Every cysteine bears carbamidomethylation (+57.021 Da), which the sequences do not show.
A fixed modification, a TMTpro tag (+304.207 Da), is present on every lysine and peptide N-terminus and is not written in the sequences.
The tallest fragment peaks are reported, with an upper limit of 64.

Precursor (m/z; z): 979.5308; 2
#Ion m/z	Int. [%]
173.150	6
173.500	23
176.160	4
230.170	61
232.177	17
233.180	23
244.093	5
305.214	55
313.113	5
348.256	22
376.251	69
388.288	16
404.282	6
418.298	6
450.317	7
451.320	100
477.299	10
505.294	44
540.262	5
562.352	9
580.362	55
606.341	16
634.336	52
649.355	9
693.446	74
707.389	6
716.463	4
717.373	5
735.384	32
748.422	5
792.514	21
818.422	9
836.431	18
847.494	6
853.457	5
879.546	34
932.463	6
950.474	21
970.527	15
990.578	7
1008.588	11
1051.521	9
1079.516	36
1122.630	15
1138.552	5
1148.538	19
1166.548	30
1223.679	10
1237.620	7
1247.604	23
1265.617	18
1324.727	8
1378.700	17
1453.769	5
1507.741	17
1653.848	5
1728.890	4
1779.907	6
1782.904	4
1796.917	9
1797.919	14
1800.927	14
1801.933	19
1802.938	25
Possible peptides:
  AEETTNESVLEK | 0.99
Theoretical neutral mass: 1957.0501 Da
Explained intensity: 75%
Bond coverage: 11 of 11
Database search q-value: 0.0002
Protein: Nuclear autoantigenic sperm protein (Nasp, Q66HD3)
Residues: 478-489
Protein's organism: Rattus norvegicus
Observed mass: 1957.047 Da
Fragment annotation: 451.320 y1, 580.362 y2, 693.446 y3, 792.514 y4, 879.546 y5, 1008.588 y6, 1122.630 y7, 1223.679 y8, 1324.727 y9, 1453.769 y10, 376.251 b1, 505.294 b2, 634.336 b3, 735.384 b4, 836.431 b5, 950.474 b6, 1079.516 b7, 1166.548 b8, 1265.617 b9, 1378.700 b10, 1507.741 b11, 562.352 y2-H2O, 990.578 y6-H2O, 717.373 b4-H2O, 818.422 b5-H2O, 932.463 b6-H2O, 1148.538 b8-H2O, 1247.604 b9-H2O, 348.256 a1, 477.299 a2, 606.341 a3, 707.389 a4, 1051.521 a7, 1138.552 a8, 1237.620 a9, 970.527 parent-H2O++, 244.093 NE internal, 305.214 whole tag

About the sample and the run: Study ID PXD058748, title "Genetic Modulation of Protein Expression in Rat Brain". This sample is of Rattus norvegicus origin. Sample conditions: material: whole brain. Peptides were generated by digestion with trypsin. The instrument in this experiment was Orbitrap Fusion; ions were fragmented by HCD.